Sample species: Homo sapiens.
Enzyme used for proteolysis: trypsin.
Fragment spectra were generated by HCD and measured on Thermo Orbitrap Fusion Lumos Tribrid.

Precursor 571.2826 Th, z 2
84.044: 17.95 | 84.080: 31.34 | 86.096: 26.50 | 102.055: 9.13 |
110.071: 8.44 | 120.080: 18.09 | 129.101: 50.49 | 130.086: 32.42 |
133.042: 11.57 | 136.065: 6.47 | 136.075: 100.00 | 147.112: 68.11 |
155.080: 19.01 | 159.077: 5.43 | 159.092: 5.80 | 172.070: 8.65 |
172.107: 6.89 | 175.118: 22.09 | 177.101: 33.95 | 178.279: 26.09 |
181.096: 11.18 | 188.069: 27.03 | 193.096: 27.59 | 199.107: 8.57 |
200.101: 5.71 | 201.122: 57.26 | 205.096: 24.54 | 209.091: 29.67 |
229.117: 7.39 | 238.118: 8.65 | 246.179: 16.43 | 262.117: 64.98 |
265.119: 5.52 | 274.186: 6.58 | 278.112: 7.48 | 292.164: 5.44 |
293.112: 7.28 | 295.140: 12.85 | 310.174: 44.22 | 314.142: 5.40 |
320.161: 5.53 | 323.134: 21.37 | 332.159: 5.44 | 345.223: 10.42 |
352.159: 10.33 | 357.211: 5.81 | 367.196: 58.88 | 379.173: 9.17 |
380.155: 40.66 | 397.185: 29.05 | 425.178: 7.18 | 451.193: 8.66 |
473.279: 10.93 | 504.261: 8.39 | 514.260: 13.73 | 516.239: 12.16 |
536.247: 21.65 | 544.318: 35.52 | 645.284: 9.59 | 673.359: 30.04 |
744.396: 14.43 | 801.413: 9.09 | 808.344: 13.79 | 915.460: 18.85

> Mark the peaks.
84.044 imm(E-H2O), 102.055 a1, 172.070 int GGG, 175.118 y1, 199.107 a2, 209.091 b2-H2O, 274.186 y2, 323.134 b4-H2O, 345.223 y3, 380.155 b5-H2O, 451.193 b6-H2O, 473.279 y4, 544.318 y5, 673.359 y6, 744.396 y7, 801.413 y8, 915.460 y10

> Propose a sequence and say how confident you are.
EPGGGAEAQAVR (99%)

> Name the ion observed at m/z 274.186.
m/z 274.186 is due to y2, that is, the last 2 residues (VR), charge 1+.

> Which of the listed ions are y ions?
y1, y2, y3, y4, y5, y6, y7, y8 and y10.